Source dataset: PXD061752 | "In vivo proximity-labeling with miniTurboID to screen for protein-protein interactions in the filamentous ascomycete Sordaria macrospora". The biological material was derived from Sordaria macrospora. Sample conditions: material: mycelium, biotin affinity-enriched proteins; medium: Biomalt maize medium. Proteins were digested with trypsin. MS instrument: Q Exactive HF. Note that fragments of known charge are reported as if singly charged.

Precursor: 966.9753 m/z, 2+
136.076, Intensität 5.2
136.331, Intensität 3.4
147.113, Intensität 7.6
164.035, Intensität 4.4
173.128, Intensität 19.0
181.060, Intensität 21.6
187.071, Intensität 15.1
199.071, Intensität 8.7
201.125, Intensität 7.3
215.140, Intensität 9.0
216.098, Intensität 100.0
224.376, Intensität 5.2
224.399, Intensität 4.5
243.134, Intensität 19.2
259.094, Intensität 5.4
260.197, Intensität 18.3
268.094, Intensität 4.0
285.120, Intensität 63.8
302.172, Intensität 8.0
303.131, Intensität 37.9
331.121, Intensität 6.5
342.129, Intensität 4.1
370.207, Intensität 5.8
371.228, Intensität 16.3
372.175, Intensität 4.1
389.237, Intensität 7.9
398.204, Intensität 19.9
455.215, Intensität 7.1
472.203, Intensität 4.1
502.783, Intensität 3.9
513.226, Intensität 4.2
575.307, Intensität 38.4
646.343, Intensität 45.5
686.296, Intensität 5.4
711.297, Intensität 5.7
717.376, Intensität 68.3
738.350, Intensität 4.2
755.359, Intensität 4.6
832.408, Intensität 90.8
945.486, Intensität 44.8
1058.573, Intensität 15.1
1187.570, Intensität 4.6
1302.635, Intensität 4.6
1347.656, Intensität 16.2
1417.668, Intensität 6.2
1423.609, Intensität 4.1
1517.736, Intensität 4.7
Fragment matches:
| m/z | ion |
|---|---|
| 147.113 | y1 |
| 260.197 | y2 |
| 389.237 | y3 |
| 575.307 | y5 |
| 646.343 | y6 |
| 717.376 | y7 |
| 832.408 | y8 |
| 945.486 | y9 |
| 1058.573 | y10 |
| 1302.635 | y12 |
| 1517.736 | y14 |
| 216.098 | b2 |
| 303.131 | b3 |
| 371.228 | y3-H2O |
| 199.071 | b2-NH3 |
| 285.120 | b3-H2O |
| 398.204 | b4-H2O |
| 173.128 | internal SL-CO |
| 187.071 | internal N(deam)A |
| 201.125 | internal SL |
| 215.140 | internal LT |
| 243.134 | internal EL |
| 259.094 | internal EE |
| 302.172 | internal SLT |
| 372.175 | internal EEL |
| 472.203 | internal NDEL |
Rank 1: SQSLTNDELLN(deam)AAGEELK [0.99]
PTMs: deamidation on N11
Chemical formula: C80H133N21O34
Calculated mass: 1931.9324 Da
Mass error: +1.9 ppm
Backbone bonds with an ion: 13 of 17
Organism: Sordaria macrospora
Residues the ladder does not order: S1-Q2, T5-N6, D7-E8, G14-E15